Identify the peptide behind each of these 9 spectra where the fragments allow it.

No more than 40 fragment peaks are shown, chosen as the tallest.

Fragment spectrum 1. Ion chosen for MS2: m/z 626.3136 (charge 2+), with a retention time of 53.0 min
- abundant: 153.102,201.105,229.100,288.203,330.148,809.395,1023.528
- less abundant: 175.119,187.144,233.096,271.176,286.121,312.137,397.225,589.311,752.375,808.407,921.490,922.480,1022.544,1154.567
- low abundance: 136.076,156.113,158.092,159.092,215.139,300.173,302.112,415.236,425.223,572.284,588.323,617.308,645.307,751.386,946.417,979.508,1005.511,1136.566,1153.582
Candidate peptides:
  PMTLGYWDIR - 0.70
  PMTLGYWN(+0.98)IR - 0.20
More than one sequence is compatible with the scan.
Measured neutral mass: 1250.613 Da
Peak identities, taking the likeliest candidate: immonium Y 136.08 | y1-NH3 158.09 | immonium W 159.09 | y1 175.12 | int. TL-CO 187.14 | a2 201.11 | int. TL 215.14 | b2 229.10 | int. MT 233.10 | y2-NH3 271.18 | y2 288.20 | int. WD 302.11 | b3-H2O 312.14 | b3 330.15 | b4-H2O 425.22 | y4-NH3 572.28 | y4 589.31 | precursor-H2O(2+) 617.31 | b6-H2O 645.31 | y5 752.38 | y6 809.40 | y7 922.48 | b8-H2O 946.42 | y8-H2O 1005.51 | y8 1023.53 | y9-H2O 1136.57 | y9 1154.57

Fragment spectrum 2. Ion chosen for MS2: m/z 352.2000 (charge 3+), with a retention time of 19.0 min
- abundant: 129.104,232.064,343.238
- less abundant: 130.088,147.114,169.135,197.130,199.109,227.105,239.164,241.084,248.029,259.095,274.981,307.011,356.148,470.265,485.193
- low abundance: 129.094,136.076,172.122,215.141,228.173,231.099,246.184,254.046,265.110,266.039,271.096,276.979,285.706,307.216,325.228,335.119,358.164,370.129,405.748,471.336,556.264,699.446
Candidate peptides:
  PEEEVKPVK - 0.99
Explained intensity: 49%
Measured neutral mass: 1053.578 Da
Peak identities: y1-H2O 129.10 | y1-NH3 130.09 | y1 147.11 | y3(2+) 172.12 | a2 199.11 | b2 227.11 | y2-H2O 228.17 | y2 246.18 | y5(2+) 285.71 | y3-H2O 325.23 | y3 343.24 | b3 356.15 | int. EEV 358.16 | y7-H2O(2+) 405.75 | y8-H2O(2+) 470.27 | y4 471.34 | b4 485.19 | y6 699.45

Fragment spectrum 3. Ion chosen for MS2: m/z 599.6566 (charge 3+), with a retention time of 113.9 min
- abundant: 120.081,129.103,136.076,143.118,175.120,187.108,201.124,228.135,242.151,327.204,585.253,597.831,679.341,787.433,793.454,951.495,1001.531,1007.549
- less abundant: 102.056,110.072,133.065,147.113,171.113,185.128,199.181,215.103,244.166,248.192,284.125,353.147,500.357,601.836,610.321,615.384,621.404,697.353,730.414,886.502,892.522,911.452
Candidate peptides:
  VQVPN(+0.98)ASVDVGDDVLLR - 0.99
Explained intensity: 43%
Measured neutral mass: 1795.948 Da
Peak identities: y1 175.12 | b2 228.14 | int. PN(+0.98)A 284.13 | b3 327.20 | y4 500.36 | int. PN(+0.98)ASVD 585.25 | b6 610.32 | y5 615.38 | b7-H2O 679.34 | b7 697.35 | y6 730.41 | y7 787.43 | y8 886.50 | b9 911.45 | y9 1001.53

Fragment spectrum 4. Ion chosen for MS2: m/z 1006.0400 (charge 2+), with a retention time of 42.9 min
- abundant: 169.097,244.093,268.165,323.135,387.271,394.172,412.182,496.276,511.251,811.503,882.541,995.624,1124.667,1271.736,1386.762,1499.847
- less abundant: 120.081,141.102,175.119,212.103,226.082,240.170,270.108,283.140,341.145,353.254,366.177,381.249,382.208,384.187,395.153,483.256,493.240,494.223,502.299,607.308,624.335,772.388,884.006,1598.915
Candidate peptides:
  ENPAVIDFELAPIVDLVR isolated at M+1 - 0.90
Explained intensity: 96%
Measured neutral mass: 2010.065 Da (M+1 peak)
Peak identities: immonium F 120.08 | int. PA-CO 141.10 | int. PA 169.10 | y1 175.12 | int. NP 212.10 | b2-H2O 226.08 | b2 244.09 | int. PAV 268.17 | int. NPA 283.14 | b3-H2O 323.14 | b3 341.15 | int. PAVI 381.25 | int. NPAV 382.21 | a4 384.19 | y3 387.27 | b4-H2O 394.17 | b4-NH3 395.15 | b4 412.18 | a5 483.26 | b5-H2O 493.24 | b5-NH3 494.22 | int. PAVID 496.28 | y4 502.30 | b5 511.25 | b6-NH3 607.31 | b6 624.34 | y7 811.50 | y8 882.54 | y16(2+) 884.01 | y9 995.62 | y10 1124.67 | y11 1271.74 | y12 1386.76 | y13 1499.85 | y14 1598.92

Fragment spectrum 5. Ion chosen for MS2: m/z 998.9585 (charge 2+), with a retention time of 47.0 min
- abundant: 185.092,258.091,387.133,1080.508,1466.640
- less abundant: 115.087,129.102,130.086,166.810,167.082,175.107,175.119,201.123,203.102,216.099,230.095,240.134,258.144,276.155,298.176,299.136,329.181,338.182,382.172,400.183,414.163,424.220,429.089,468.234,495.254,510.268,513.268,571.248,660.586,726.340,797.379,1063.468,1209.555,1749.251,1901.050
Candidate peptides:
  TTLSGAPC(+57.02)Q(+0.98)PWASEATYR - 0.99
Explained intensity: 74%
Measured neutral mass: 1995.902 Da
Peak identities: a2 175.11 | y1 175.12 | b2-H2O 185.09 | int. LS 201.12 | b2 203.10 | int. SGA 216.10 | int. PC(+57.02)-CO 230.10 | int. LSG-H2O 240.13 | int. PC(+57.02) 258.09 | int. LSG 258.14 | b3-H2O 298.18 | int. LSGA 329.18 | y2 338.18 | int. PC(+57.02)Q(+0.98) 387.13 | y4 510.27 | b6-H2O 513.27 | int. PWASE 571.25 | y6 726.34 | y7 797.38 | y9 1080.51 | y10 1209.56 | y12 1466.64

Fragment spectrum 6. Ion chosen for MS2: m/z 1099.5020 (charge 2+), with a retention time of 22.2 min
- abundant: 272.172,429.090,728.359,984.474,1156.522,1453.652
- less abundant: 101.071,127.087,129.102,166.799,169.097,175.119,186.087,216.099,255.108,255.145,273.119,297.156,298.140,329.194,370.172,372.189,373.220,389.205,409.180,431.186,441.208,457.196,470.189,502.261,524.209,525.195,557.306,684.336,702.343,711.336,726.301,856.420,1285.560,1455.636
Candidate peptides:
  VSQGSK(+43.01)DPAEGDGAQPEETPR - 0.95
Explained intensity: 76%
Measured neutral mass: 2196.989 Da
Peak identities: immonium Q 101.07 | b2-H2O 169.10 | y1 175.12 | int. QG 186.09 | int. SQ 216.10 | int. SQG-H2O 255.11 | y2-NH3 255.15 | y2 272.17 | int. SQG 273.12 | b3-H2O 297.16 | b3-NH3 298.14 | b4 372.19 | y3 373.22 | int. GSK(+43.01)D 431.19 | b5-H2O 441.21 | int. PEET 457.20 | int. PAEGD 470.19 | y4 502.26 | y6-NH3 711.34 | y6 728.36 | y7 856.42 | y9 984.47 | y11 1156.52 | y12 1285.56 | y14 1453.65

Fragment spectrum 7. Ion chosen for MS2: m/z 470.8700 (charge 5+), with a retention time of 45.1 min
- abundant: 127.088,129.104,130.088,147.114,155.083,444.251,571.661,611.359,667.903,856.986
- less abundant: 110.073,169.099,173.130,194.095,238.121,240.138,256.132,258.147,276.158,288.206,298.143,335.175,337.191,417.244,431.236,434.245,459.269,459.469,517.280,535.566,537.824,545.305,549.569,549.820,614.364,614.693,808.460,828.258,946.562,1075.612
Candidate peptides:
  GPGPTVKPSGHLFFRKLGN(+0.98)LVK - 0.40
  GPGPTVKPSGHLFFRKLGNLVK isolated at M+1 - 0.20
  anything else - 0.40
Deamidation and a 13C precursor both add about 1 Da.
Measured neutral mass: 2349.314 Da
Peak identities, taking the likeliest candidate: immonium H 110.07 | a2 127.09 | y1-H2O 129.10 | y1-NH3 130.09 | y1 147.11 | b2 155.08 | b3-H2O 194.10 | y21(5+) 459.47 | y16(3+) 614.69

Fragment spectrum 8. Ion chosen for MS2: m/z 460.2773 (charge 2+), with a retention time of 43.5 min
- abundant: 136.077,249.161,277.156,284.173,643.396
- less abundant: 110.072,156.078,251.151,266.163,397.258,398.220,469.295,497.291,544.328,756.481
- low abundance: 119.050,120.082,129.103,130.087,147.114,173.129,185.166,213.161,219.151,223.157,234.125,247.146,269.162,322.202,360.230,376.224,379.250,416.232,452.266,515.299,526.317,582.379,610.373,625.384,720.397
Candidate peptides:
  YLVFLHK - 0.99
Explained intensity: 91%
Measured neutral mass: 918.540 Da
Peak identities: immonium H 110.07 | immonium F 120.08 | y1-H2O 129.10 | y1-NH3 130.09 | immonium Y 136.08 | y1 147.11 | int. LV-CO 185.17 | int. LV 213.16 | int. VF-CO 219.15 | int. LH-CO 223.16 | int. VF 247.15 | a2 249.16 | int. LH 251.15 | y2-H2O 266.16 | b2 277.16 | y2 284.17 | y5(2+) 322.20 | int. LVF 360.23 | b3 376.22 | y3-H2O 379.25 | y3 397.26 | int. FLH 398.22 | int. VFLH 497.29 | y4-H2O 526.32 | y4 544.33 | y5 643.40 | y6 756.48

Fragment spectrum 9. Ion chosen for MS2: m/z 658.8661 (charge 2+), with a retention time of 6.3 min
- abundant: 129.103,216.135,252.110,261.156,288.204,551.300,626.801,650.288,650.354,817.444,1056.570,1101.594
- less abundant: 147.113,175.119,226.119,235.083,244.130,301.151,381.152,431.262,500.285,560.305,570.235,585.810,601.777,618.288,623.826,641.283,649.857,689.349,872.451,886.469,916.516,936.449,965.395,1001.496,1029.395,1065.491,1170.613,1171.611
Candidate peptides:
  SKGQVKEEGINK - 0.99
Explained intensity: 55%
Measured neutral mass: 1315.718 Da
Peak identities: y1-H2O 129.10 | y1 147.11 | b2 216.14 | y2-NH3 244.13 | y2 261.16 | y4 431.26 | b5 500.29 | y10(2+) 551.30 | y5 560.31 | b11(2+) 585.81 | precursor-H2O(2+) 649.86 | precursor-NH3(2+) 650.35 | y6 689.35 | y7 817.44 | b8 886.47 | y8 916.52 | b10 1056.57 | y10 1101.59 | b11 1170.61 | b11 13C 1171.61

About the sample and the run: Source organism: Homo sapiens. Cleavage enzyme: trypsin. Fragmented by HCD.